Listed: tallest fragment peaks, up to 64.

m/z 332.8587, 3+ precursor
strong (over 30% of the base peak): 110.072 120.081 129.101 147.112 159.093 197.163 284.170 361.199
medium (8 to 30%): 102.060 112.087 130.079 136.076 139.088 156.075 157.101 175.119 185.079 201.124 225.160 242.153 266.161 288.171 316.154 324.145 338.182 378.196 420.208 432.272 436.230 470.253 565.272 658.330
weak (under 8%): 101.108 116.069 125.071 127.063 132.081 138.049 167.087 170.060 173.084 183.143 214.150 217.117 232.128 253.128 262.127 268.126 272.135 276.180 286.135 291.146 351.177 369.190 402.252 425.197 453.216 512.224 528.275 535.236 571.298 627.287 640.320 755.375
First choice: KIPSTWHK 0.99
Chemical formula: C47H73N13O11
Calculated mass: 995.5553 Da
Explained intensity: 42%
Backbone bonds with an ion: 6 of 7
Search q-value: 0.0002
Protein match: Uncharacterized protein (SIIL, A0A8V0Y3X9)
Residues: 601-608
Neutral mass: 995.554 Da
Residues whose order the peaks leave open: K1-I2
Fragment annotation:
m/z 101.108: a1
m/z 110.072: imm. H
m/z 129.101: y1-18
m/z 147.112: y1
m/z 159.093: imm. W
m/z 225.160: b2-17
m/z 266.161: y2-18
m/z 284.170: y2
m/z 369.190: y6-18^2+
m/z 378.196: y6^2+
m/z 453.216: y3-17
m/z 470.253: y3
m/z 512.224: internal-STWH
m/z 571.298: y4
m/z 640.320: y5-18
m/z 658.330: y5
m/z 755.375: y6

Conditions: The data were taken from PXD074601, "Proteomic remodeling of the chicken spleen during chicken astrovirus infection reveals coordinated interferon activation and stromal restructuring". Sampled organism(s): Gallus gallus. Experimental condition: strain: specific-pathogen-free White Leghorn; material: spleen; time: 4 days post-infection. Digestion: trypsin. MS used: Q Exactive.